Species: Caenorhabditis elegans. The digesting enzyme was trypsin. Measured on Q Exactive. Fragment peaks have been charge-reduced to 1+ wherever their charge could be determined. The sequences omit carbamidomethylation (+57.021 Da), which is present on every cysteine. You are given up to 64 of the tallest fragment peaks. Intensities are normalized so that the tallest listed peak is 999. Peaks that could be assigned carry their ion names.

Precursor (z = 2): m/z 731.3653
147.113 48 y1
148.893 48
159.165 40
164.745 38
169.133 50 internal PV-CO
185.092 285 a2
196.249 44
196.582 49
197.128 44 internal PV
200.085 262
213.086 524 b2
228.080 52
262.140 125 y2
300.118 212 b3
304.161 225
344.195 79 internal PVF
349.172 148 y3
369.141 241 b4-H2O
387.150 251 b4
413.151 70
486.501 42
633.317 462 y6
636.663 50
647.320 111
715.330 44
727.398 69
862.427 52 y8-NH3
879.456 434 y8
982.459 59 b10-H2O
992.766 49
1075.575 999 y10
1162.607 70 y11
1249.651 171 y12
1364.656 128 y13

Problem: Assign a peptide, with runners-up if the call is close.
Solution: PDSSPVFVGNISDK [99%]